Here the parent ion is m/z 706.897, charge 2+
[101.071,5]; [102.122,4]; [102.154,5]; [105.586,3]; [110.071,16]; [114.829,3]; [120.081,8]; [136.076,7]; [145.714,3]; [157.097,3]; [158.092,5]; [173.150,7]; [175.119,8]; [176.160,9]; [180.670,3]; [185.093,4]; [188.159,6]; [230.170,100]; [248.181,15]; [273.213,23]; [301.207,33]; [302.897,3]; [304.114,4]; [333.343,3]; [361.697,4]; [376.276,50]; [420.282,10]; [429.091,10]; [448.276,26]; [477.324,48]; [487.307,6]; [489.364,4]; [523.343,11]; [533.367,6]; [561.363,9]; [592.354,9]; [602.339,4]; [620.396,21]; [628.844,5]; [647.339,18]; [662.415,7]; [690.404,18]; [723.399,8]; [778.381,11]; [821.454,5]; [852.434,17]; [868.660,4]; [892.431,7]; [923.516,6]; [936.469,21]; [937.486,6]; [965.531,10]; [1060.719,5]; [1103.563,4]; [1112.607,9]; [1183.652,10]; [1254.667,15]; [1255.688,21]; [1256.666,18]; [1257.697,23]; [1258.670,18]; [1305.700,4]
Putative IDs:
- (tmt)-AFLEMDTK(tmt) [0.99]
Modifications: a TMT 6/10/11-plex tag on the N-terminus and a TMT 6/10/11-plex tag on K8 | Calculated mass: 1411.7787 Da | Intensity explained: 53% | Backbone bonds with an ion: 7 of 7 | Organism: Rattus norvegicus | Order not shown by the fragments: none
Peak annotations: 120.081 imm F | 230.170 tag ion | 273.213 a1 | 301.207 b1 | 376.276 y1 | 420.282 a2 | 448.276 b2 | 477.324 y2 | 533.367 a3 | 561.363 b3 | 592.354 y3 | 690.404 b4 | 723.399 y4 | 821.454 b5 | 852.434 y5 | 936.469 b6 | 965.531 y6 | 1112.607 y7

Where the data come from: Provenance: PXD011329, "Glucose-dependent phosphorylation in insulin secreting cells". The sample was sourced from Rattus norvegicus. Sample details: strain: INS-1E; material: cell lysate; medium: Krebs-Ringer bicarbonate HEPES buffer; multiplexed conditions: high glucose 16.7 mM and low glucose 2.5 mM at 5, 30 and 60 min. Digestion: trypsin. The spectra were recorded on LTQ Orbitrap Elite.